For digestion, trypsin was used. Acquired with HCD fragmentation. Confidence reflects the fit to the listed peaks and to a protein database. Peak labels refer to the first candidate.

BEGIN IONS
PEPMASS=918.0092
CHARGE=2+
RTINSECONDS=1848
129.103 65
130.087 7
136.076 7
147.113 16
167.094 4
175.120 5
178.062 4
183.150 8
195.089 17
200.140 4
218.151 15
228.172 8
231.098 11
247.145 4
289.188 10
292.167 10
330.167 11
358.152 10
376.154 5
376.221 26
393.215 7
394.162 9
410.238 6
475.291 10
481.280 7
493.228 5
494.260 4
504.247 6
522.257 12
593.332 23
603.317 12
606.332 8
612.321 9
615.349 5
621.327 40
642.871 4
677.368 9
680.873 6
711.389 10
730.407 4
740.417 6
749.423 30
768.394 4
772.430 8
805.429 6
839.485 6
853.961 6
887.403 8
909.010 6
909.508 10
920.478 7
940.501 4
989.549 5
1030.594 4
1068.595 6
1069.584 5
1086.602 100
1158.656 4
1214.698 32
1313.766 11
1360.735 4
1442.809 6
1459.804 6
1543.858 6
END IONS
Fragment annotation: 147.11 -> y1 +K, 218.15 -> y2 +A, 289.19 -> y3 +A, 376.22 -> y4 +S, 475.29 -> y5 +V, 606.33 -> y6 +M, 677.37 -> y7 +A, 805.43 -> y8 +Q, 989.55 -> y10 +AL, 1086.60 -> y11 +P, 1214.70 -> y12 +K, 1313.77 -> y13 +V, 1442.81 -> y14 +E, 1543.86 -> y15 +T, 772.43 -> y15++, 853.96 -> y16++ +Y, 292.17 -> b2 +KY, 393.22 -> b3 +T, 522.26 -> b4 +E, 621.33 -> b5 +V, 749.42 -> b6 +K, 1030.59 -> b9 +PAL, 1158.66 -> b10 +Q, 615.35 -> b11++ +A, 1360.74 -> b12 +M, 680.87 -> b12++, 1459.80 -> b13 +V, 730.41 -> b13++, 129.10 -> y1-H2O, 130.09 -> y1-NH3, 200.14 -> y2-H2O, 1068.60 -> y11-H2O, 1069.58 -> y11-NH3, 504.25 -> b4-H2O, 603.32 -> b5-H2O, 494.26 -> a4, 593.33 -> a5, 909.01 -> p-H2O++, 909.51 -> p-NH3++, 228.17 -> internal VK, 231.10 -> internal TE, 330.17 -> internal TEV, 376.15 -> internal YTE-H2O, 394.16 -> internal YTE, 481.28 -> internal PALQA, 493.23 -> internal YTEV, 612.32 -> internal PALQAM, 136.08 -> imm Y
Rank 1: KYTEVKPALQAMVSAAK (prob. 99%)
PTMs: none; Molecular formula: C82H139N21O24S; Theoretical neutral mass: 1834.0023 Da; Mass error: +0.9 ppm; Backbone bonds with an ion: 15 of 16; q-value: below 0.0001; Measured neutral mass: 1834.004 Da; Order not fixed by the main ion series: A8-L9